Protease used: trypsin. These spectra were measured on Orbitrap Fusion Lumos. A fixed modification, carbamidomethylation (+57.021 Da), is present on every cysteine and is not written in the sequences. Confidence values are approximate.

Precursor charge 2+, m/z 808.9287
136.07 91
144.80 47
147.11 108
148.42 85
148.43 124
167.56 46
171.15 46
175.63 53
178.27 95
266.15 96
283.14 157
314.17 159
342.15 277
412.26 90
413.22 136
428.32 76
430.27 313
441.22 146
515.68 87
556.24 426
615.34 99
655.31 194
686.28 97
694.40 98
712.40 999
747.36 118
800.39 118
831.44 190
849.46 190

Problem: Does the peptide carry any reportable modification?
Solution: Yes. Modification entry: cyclisation to pyroglutamate on the N-terminus.

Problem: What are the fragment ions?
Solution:
y1 +K: 147.11
y4 +PSV: 430.27
y6 +GQ: 615.34
y7 +P: 712.40
y8 +H: 849.46
b3 +[-17.0265]-QMV: 342.15
b4 +V: 441.22
b5 +D: 556.24
b6 +V: 655.31
y8-18: 831.44
a4: 413.22
internal PGQ: 283.14
internal VVD: 314.17

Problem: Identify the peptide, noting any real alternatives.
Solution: [-17.0265]-QMVVDVLHPGQPSVK
ID confidence: 99%

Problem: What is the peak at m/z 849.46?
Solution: You are looking at y8 at m/z 849.46, which corresponds to the last 8 residues (HPGQPSVK), charge 1+.